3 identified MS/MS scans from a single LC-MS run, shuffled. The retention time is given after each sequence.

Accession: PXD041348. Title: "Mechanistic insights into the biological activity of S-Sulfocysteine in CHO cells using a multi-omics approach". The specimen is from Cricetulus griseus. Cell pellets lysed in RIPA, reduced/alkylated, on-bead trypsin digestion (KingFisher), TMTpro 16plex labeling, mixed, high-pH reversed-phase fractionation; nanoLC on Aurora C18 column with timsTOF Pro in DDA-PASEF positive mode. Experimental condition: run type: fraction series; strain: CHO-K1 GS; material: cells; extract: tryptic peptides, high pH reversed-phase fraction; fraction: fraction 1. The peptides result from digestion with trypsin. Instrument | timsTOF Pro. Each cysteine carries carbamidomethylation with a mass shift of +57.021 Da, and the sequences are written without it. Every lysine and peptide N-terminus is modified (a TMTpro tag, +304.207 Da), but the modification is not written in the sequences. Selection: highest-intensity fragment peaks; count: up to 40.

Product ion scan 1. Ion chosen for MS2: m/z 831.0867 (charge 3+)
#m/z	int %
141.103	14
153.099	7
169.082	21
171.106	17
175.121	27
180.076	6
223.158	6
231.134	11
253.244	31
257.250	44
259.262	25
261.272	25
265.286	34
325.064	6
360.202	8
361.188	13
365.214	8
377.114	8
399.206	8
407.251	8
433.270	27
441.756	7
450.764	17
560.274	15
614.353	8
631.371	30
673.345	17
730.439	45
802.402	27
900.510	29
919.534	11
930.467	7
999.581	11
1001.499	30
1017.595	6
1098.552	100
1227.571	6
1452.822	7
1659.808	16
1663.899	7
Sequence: QPTVTSVCSEPAQELAEGQR
Conf.: 0.99
Annotation: 175.121 y1, 360.202 y3, 377.114 internal-CSE, 433.270 b1, 560.274 y5, 614.353 b3-NH3, 631.371 b3, 730.439 b4, 802.402 y7, 900.510 b6-H2O, 930.467 y8, 999.581 b7-H2O, 1001.499 y9, 1017.595 b7, 1098.552 y10
RT (min): 92.4

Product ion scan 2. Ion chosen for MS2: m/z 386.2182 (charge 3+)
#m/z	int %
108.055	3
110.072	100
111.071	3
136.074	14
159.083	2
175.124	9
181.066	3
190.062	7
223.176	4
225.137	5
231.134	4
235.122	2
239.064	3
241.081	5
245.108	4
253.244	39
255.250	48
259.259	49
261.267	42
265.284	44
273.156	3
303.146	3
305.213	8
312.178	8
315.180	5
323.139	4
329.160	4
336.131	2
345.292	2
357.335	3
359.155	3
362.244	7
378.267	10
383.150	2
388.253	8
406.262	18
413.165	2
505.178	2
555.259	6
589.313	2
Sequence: TPVQDHR
Conf.: 0.90
Annotation: 110.072 H immonium, 305.213 whole tag, 312.178 y2, 378.267 a1, 406.262 b1, 555.259 y4
RT (min): 25.6

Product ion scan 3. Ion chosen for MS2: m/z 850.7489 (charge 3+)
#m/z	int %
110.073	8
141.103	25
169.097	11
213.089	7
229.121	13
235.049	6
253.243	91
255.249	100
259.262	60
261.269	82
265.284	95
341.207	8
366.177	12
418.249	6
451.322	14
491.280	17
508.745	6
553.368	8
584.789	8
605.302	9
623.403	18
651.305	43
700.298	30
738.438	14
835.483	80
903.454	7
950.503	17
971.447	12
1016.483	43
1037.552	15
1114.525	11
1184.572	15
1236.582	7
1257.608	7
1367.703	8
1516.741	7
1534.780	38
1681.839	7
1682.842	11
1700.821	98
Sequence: ADCPPGNPAAGSNSDPDATK
Conf.: 0.99
Annotation: 366.177 internal-PPGN, 418.249 y5^2+, 451.322 y1, 491.280 b2, 623.403 y3, 651.305 b3, 738.438 y4, 835.483 y5, 950.503 y6, 1016.483 b7, 1037.552 y7, 1184.572 b9, 1516.741 y13-H2O, 1534.780 y13
RT (min): 69.1